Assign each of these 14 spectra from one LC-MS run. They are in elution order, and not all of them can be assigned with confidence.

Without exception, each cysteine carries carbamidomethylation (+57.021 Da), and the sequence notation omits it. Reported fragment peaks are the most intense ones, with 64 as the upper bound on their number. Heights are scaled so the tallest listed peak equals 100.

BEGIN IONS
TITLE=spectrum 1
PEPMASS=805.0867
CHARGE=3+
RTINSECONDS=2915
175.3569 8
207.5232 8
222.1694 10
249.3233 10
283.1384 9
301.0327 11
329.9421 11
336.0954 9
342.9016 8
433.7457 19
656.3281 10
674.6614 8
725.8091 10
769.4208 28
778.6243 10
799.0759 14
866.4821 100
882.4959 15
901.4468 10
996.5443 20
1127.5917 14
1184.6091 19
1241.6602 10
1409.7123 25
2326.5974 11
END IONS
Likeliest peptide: RQEELLLNMGPQHPSTHGVLR via the M+1 peak, 90%
Elemental formula: C103H170N34O31S | Protein: NADH-quinone oxidoreductase, subunits C and D (nuoCD, A0A0K2G8R0)
Peak assignments: 866.4821 y8; 433.7457 y8^2+; 656.3281 b5; 769.4208 b6; 882.4959 b7; 996.5443 b8; 1127.5917 b9; 1184.6091 b10; 1409.7123 b12; 799.0759 parent-NH3^3+; 283.1384 internal-GPQ

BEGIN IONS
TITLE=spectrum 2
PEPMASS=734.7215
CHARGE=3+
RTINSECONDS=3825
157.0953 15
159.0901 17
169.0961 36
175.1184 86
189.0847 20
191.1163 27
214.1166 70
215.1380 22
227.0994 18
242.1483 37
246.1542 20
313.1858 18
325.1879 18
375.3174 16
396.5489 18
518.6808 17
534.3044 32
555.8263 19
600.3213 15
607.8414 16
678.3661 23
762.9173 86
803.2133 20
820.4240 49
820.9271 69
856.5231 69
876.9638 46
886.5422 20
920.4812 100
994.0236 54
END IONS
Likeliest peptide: AAAFSLDGLHSTRPIEYPVR via the M+2 peak, 90%
Elemental formula: C99H154N28O29 | Protein: Aminopeptidase (NITMOv2_0271, A0A0K2G701)
Peak assignments: 175.1184 y1; 534.3044 y4; 762.9173 y13^2+; 820.4240 y14^2+; 876.9638 y15^2+; 920.4812 y16^2+; 994.0236 y17^2+; 214.1166 b3; 600.3213 y10-H2O^2+; 189.0847 internal-ST; 820.9271 y14^2+ isotope

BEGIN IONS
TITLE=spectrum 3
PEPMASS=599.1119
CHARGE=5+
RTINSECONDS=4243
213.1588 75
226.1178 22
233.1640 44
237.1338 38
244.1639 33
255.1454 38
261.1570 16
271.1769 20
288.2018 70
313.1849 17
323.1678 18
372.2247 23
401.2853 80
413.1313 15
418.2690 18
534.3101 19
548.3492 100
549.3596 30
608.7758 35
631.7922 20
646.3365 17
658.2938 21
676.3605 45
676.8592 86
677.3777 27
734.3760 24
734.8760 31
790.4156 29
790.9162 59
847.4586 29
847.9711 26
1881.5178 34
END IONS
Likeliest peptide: VIVHPECHEDVVNKADLIGSTEFIIR via the M+1 peak, 60%
Peak assignments: 288.2018 y2; 401.2853 y3; 548.3492 y4; 213.1588 b2; 608.7758 b10^2+; 271.1769 y2-NH3; 847.4586 y7-H2O; 313.1849 internal-VVN

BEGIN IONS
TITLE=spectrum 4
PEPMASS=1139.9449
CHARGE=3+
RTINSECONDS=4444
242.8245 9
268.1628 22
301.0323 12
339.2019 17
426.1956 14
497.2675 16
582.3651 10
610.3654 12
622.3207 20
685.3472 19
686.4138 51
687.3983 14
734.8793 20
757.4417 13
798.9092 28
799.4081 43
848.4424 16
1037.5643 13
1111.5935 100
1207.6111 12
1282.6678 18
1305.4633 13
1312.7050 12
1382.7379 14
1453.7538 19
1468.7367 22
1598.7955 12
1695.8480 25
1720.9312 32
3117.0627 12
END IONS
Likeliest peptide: KVEITSQNHNFAVQVPAVATGIPEQAPVIETK via the M+2 peak, 90%
Elemental formula: C152H247N41O48 | Protein: Carbamoyl phosphate synthase small chain (carA, A0A0K2GGG2)
Peak assignments: 686.4138 y6; 757.4417 y7; 1111.5935 y10; 1382.7379 y13; 1720.9312 y17; 685.3472 b12^2+; 1468.7367 b13; 734.8793 b13^2+; 798.9092 b14^2+; 1695.8480 b15; 848.4424 b15^2+; 339.2019 b3-H2O; 268.1628 internal-VPA; 426.1956 internal-PEQA; 497.2675 internal-PAVATG; 622.3207 internal-PEQAPV; 799.4081 b14^2+ isotope

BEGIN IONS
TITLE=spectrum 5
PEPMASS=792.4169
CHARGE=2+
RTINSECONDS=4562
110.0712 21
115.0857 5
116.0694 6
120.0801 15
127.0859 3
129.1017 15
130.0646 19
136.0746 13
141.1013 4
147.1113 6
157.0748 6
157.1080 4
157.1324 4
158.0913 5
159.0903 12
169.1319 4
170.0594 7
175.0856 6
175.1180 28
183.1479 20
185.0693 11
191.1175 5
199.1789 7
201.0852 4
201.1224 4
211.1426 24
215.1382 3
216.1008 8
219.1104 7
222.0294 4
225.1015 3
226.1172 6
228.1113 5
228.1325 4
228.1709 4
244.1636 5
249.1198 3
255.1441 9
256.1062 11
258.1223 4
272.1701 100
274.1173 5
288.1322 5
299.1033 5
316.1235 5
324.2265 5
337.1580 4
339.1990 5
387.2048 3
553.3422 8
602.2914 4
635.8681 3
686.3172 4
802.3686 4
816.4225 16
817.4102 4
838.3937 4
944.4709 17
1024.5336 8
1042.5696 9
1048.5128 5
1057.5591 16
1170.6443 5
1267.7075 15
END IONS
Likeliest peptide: WEPLLQTLSNEPR via the M+1 peak, 99%
Elemental formula: C71H111N19O22 | Protein: 3-hydroxyacid dehydrogenase (NITMOv2_4821, A0A0K2GK06)
Peak assignments: 175.1180 y1; 272.1701 y2; 602.2914 y5; 816.4225 y7; 944.4709 y8; 1057.5591 y9; 1170.6443 y10; 1267.7075 y11; 316.1235 b2; 157.1080 y1-H2O; 158.0913 y1-NH3; 255.1441 y2-NH3; 288.1322 a2; 324.2265 internal-PLL; 159.0903 imm(W)

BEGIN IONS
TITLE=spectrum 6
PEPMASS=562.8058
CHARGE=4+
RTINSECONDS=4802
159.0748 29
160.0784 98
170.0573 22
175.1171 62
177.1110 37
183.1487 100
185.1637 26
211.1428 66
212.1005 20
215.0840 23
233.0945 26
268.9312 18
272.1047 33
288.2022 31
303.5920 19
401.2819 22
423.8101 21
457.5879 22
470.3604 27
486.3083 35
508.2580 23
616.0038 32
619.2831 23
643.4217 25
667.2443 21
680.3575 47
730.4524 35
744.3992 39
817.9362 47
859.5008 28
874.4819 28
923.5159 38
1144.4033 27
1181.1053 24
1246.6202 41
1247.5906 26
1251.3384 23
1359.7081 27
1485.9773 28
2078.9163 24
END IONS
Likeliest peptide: MTGIPLFKLEEEESNKLLR via the M+1 peak, 99%
Elemental formula: C100H167N25O31S | Protein: Negative regulator of genetic competence ClpC/MecB (clpC, A0A0K2GD33)
Peak assignments: 175.1171 y1; 288.2022 y2; 401.2819 y3; 643.4217 y5; 730.4524 y6; 859.5008 y7; 1246.6202 y10; 1359.7081 y11; 680.3575 y11^2+; 744.3992 y12^2+; 817.9362 y13^2+; 874.4819 y14^2+; 233.0945 b2; 215.0840 b2-H2O; 272.1047 b3-H2O; 486.3083 internal-PLFK

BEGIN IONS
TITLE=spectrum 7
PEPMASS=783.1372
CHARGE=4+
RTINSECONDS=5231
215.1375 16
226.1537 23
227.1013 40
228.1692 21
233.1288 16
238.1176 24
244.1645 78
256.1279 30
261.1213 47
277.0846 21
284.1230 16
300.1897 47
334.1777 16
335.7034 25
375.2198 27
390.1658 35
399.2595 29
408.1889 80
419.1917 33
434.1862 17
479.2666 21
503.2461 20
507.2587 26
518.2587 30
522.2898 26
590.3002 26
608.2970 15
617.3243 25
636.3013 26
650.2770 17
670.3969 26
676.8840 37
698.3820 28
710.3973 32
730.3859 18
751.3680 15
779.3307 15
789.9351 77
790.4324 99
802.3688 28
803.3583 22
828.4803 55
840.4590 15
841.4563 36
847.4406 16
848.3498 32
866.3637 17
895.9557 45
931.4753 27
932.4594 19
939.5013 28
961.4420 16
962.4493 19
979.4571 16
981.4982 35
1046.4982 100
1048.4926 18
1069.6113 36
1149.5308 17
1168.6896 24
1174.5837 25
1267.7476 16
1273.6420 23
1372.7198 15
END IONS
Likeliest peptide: STPEYIM(ox)ESIVAPSAYVVKPFPDNTMPK via the M+2 peak, 90%
Elemental formula: C142H219N31O44S2 | Protein: Putative dihem cytochrome c (NITMOv2_3642, A0A0K2GGR8)
Peak assignments: 244.1645 y2; 590.3002 y5; 802.3688 y7; 1046.4982 y9; 1174.5837 y10; 1273.6420 y11; 1372.7198 y12; 847.4406 y15^2+; 895.9557 y16^2+; 931.4753 y17^2+; 226.1537 y2-H2O; 1149.5308 b10-H2O; 238.1176 internal-APS-H2O; 256.1279 internal-APS; 300.1897 internal-SIV; 390.1658 internal-PEY; 419.1917 internal-PSAY; 503.2461 internal-PEYI; 518.2587 internal-PSAYV; 617.3243 internal-PSAYVV

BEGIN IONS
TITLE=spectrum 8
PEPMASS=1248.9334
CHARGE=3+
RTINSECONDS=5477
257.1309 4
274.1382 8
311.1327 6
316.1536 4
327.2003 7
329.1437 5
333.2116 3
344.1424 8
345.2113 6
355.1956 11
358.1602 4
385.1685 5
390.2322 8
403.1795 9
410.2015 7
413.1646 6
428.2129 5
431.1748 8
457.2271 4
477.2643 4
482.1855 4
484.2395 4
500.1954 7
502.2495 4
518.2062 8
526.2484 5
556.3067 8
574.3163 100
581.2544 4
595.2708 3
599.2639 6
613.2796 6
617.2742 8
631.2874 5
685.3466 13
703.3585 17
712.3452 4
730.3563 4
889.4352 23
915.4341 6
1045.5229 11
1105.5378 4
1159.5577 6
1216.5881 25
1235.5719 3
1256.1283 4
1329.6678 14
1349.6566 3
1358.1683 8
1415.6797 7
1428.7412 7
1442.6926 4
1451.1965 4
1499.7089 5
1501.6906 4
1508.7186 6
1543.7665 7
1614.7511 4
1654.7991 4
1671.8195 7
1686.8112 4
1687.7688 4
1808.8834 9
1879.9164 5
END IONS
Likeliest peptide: VSSVEDLNAN(deam)GFSTLTTQAHQDVIGNGVWEPSGSVK, 98%
Elemental formula: C161H250N44O59 | Protein: Putative Nitrite oxidoreductase, membrane subunit (NITMOv2_3624, A0A0K2GGE5)
Peak assignments: 333.2116 y3; 390.2322 y4; 477.2643 y5; 574.3163 y6; 703.3585 y7; 889.4352 y8; 1045.5229 y10; 1159.5577 y11; 1216.5881 y12; 1329.6678 y13; 1428.7412 y14; 1543.7665 y15; 1671.8195 y16; 1808.8834 y17; 1879.9164 y18; 1105.5378 y21^2+; 1256.1283 y24^2+; 1358.1683 y26^2+; 1415.6797 y27^2+; 1451.1965 y28^2+; 274.1382 b3; 502.2495 b5; 617.2742 b6; 730.3563 b7; 915.4341 b9; 556.3067 y6-H2O; 685.3466 y7-H2O; 1654.7991 y16-NH3; 1349.6566 y26-NH3^2+; 1442.6926 y28-NH3^2+; 1499.7089 y29-NH3^2+; 355.1956 b4-H2O; 484.2395 b5-H2O; 599.2639 b6-H2O; 712.3452 b7-H2O; 329.1437 internal-PSGS; 344.1424 internal-VED; 358.1602 internal-EDL; 403.1795 internal-SSVE; 428.2129 internal-PSGSV; 431.1748 internal-SVED; 457.2271 internal-VEDL

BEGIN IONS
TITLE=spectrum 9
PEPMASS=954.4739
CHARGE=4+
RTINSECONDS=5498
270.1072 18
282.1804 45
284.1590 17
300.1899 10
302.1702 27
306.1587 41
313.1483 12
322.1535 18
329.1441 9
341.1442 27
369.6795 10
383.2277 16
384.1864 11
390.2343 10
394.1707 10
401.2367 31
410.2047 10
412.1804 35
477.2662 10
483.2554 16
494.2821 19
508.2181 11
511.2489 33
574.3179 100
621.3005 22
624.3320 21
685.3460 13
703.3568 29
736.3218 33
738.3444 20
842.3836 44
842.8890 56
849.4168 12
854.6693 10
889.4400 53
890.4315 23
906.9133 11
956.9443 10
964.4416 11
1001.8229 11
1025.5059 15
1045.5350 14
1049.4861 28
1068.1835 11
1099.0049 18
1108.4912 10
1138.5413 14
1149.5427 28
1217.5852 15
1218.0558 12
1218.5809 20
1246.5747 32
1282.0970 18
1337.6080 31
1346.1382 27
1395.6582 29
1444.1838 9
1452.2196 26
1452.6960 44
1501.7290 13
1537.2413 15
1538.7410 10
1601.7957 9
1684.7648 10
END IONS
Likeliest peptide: VSLTPDGAAVLVQAGHTVWVEPSAGVGSGFADEDYRR via the M+1 peak, 90%
Elemental formula: C168H257N47O55 | Protein: Alanine dehydrogenase (ald, A0A0K2G9F4)
Peak assignments: 494.2821 y3; 738.3444 y5; 369.6795 y5^2+; 842.3836 y16^2+; 906.9133 y17^2+; 1049.4861 y19^2+; 1099.0049 y20^2+; 1149.5427 y21^2+; 1218.0558 y22^2+; 1246.5747 y23^2+; 1282.0970 y24^2+; 1346.1382 y25^2+; 1395.6582 y26^2+; 1452.2196 y27^2+; 1501.7290 y28^2+; 1537.2413 y29^2+; 1138.5413 y33^3+; 300.1899 b3; 401.2367 b4; 1538.7410 b32^2+; 477.2662 y3-NH3; 1337.6080 y25-NH3^2+; 282.1804 b3-H2O; 383.2277 b4-H2O; 270.1072 internal-PDG; 284.1590 internal-SLT-H2O; 302.1702 internal-SLT; 313.1483 internal-PSAG; 341.1442 internal-PDGA; 412.1804 internal-PDGAA; 511.2489 internal-PDGAAV; 842.8890 y16^2+ isotope

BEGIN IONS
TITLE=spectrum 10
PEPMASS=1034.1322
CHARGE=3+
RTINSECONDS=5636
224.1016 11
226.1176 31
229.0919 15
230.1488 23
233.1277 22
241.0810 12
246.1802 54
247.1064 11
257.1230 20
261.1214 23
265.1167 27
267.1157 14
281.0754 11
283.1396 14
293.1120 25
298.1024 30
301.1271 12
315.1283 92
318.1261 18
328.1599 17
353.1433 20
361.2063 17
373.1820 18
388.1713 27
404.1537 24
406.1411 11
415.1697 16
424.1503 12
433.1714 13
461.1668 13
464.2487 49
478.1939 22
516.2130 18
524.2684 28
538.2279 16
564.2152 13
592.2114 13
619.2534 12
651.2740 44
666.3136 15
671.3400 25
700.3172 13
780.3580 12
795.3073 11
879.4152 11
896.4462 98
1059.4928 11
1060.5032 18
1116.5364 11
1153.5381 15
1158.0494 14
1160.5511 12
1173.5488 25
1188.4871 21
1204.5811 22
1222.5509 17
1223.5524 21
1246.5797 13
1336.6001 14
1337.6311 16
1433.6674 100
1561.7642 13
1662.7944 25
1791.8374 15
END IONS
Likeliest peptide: GQEYMWWN(deam)NVETKPYGGYPQFYDVK, 55%; else GQEYMWWNN(deam)VETKPYGGYPQFYDVK, 40%
Peak assignments (best match): 246.1802 y2; 361.2063 y3; 524.2684 y4; 671.3400 y5; 896.4462 y7; 1116.5364 y9; 1173.5488 y10; 1336.6001 y11; 1433.6674 y12; 1561.7642 y13; 1662.7944 y14; 1791.8374 y15; 1060.5032 y18^2+; 1153.5381 y19^2+; 1246.5797 y20^2+; 315.1283 b3; 478.1939 b4; 795.3073 b6; 879.4152 y7-NH3; 298.1024 b3-NH3; 461.1668 b4-NH3; 592.2114 b5-NH3; 226.1176 internal-PQ; 230.1488 internal-TK; 233.1277 internal-PY-CO; 261.1214 internal-PY; 265.1167 internal-EY-CO; 293.1120 internal-EY; 318.1261 internal-MW; 406.1411 internal-EYM-H2O; 424.1503 internal-EYM; 538.2279 internal-PYGGY; 651.2740 internal-PQFYD

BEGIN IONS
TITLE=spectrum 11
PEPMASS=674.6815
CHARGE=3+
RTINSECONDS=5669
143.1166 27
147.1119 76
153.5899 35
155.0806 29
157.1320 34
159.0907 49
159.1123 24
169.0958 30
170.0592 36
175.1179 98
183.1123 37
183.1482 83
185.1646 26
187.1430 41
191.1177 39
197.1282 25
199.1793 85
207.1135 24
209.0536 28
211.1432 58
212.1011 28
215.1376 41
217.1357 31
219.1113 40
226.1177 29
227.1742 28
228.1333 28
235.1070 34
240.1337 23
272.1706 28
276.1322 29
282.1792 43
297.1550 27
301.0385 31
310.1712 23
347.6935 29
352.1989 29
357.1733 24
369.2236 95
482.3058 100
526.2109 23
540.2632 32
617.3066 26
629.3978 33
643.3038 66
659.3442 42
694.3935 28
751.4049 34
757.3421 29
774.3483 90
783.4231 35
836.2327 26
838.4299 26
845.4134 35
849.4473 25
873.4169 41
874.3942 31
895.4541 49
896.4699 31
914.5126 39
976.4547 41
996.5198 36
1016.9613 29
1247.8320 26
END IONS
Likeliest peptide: REEIDMVYAGDIAAAVGLK via the M+1 peak, 60%
Peak assignments: 147.1119 y1; 159.1123 y3^2+; 629.3978 y7; 914.5126 y10; 643.3038 b5; 774.3483 b6; 873.4169 b7; 845.4134 a7

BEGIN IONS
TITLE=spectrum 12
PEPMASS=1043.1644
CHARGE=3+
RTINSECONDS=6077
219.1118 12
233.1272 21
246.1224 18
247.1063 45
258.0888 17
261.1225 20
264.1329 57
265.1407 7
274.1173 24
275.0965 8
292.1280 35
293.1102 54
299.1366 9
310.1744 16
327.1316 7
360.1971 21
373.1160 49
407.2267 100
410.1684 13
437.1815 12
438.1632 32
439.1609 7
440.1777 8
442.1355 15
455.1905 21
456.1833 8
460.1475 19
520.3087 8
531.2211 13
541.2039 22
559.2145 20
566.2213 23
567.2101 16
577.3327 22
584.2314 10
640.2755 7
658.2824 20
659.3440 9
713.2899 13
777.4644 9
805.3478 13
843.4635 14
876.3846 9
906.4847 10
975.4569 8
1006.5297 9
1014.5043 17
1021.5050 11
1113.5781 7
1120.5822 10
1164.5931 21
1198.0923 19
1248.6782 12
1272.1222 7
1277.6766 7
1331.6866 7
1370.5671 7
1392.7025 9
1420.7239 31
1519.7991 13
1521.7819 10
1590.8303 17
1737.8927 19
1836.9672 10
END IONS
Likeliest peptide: QYYEFPCDSVVFAVGDKVDETVGLPYK via the M+2 peak, 99%
Elemental formula: C144H209N31O45S | Protein: Putative Ferredoxin-NADP(+) reductase (NITMOv2_2087, A0A0K2GCC5)
Peak assignments: 310.1744 y2; 407.2267 y3; 520.3087 y4; 577.3327 y5; 906.4847 y8; 1120.5822 y10; 1248.6782 y11; 1420.7239 y13; 1519.7991 y14; 1590.8303 y15; 1737.8927 y16; 1836.9672 y17; 1198.0923 y22^2+; 292.1280 b2; 455.1905 b3; 584.2314 b4; 274.1173 b2-H2O; 437.1815 b3-H2O; 438.1632 b3-NH3; 566.2213 b4-H2O; 567.2101 b4-NH3; 713.2899 b5-H2O; 1370.5671 b11-H2O; 264.1329 a2; 219.1118 internal-FA; 233.1272 internal-PY-CO; 258.0888 internal-PC; 261.1225 internal-PY; 293.1102 internal-YE; 299.1366 internal-YY-CO; 327.1316 internal-YY; 373.1160 internal-PCD; 440.1777 internal-YEF; 460.1475 internal-PCDS; 559.2145 internal-PCDSV; 658.2824 internal-PCDSVV

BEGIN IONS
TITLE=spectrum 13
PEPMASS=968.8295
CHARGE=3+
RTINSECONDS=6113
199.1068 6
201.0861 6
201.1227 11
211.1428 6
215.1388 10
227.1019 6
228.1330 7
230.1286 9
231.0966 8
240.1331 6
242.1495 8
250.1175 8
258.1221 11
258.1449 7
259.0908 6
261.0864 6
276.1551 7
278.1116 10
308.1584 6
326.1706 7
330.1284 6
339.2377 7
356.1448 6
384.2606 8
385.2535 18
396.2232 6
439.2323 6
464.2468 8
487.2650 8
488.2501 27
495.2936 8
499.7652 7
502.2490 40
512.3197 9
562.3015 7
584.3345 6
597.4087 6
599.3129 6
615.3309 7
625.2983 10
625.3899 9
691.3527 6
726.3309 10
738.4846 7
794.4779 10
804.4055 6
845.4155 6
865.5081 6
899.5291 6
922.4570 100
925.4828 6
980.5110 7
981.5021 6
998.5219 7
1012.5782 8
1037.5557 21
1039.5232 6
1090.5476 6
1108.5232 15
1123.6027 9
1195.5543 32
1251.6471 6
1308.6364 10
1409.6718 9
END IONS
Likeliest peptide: WAPIKGLEGVAEELTLSADPVTGEYTR via the M+2 peak, 90%
Elemental formula: C130H204N32O43 | Protein: ChrR-like cupin domain-containing protein (NITMOv2_2323, A0A0K2GCR3)
Peak assignments: 439.2323 y3; 625.2983 y5; 726.3309 y6; 922.4570 y8; 1108.5232 y10; 1195.5543 y11; 1308.6364 y12; 1409.6718 y13; 258.1221 b2; 1251.6471 b12; 1039.5232 b20^2+; 230.1286 a2; 228.1330 internal-GVA; 240.1331 internal-VTG-H2O; 258.1449 internal-VTG; 330.1284 internal-AEE; 339.2377 internal-PIK

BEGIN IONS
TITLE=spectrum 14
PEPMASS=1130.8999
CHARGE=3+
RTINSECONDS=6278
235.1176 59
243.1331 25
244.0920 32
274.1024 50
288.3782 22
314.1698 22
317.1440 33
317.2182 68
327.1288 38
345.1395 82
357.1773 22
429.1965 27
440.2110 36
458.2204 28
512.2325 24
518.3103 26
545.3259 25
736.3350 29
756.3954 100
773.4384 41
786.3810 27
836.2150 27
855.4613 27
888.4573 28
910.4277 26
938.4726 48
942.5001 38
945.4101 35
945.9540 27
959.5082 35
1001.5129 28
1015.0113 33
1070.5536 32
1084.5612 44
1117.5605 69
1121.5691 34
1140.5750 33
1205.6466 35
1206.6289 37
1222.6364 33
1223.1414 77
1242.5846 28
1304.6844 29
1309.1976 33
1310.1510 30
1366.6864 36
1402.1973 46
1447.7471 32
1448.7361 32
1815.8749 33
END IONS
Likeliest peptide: TDGALEADTAPLPHLAVSASEHFVADVEEVLGK via the M+2 peak, 90%
Elemental formula: C149H234N38O52 | Protein: DNA polymerase III subunit alpha (dnaE, A0A0K2GC83)
Peak assignments: 317.2182 y3; 545.3259 y5; 773.4384 y7; 888.4573 y8; 959.5082 y9; 1205.6466 y11; 1117.5605 y21^2+; 1222.6364 y23^2+; 274.1024 b3; 345.1395 b4; 458.2204 b5; 945.4101 b10; 327.1288 b4-H2O; 440.2110 b5-H2O; 1015.0113 b21-H2O^2+; 317.1440 a4; 244.0920 internal-DGA; 314.1698 internal-ALE; 357.1773 internal-DGAL; 429.1965 internal-LEAD; 1223.1414 y23^2+ isotope

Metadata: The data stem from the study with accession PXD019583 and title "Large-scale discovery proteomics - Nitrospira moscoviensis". This sample is of Nitrospira moscoviensis origin. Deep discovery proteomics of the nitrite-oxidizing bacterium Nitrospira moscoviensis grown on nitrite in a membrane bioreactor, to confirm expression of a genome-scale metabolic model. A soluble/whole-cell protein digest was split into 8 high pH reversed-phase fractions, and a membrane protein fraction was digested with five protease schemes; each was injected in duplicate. Sample details: run type: fraction series; strain: M-1; genome: NZ_CP011801.1; material: cells; medium: NOB mineral salts medium with nitrite; setting: membrane bioreactor, steady state; extract: soluble protein fraction, high pH reversed-phase fractionated; fraction: high pH fraction 6. Digestion was done with trypsin. Acquired on Q Exactive.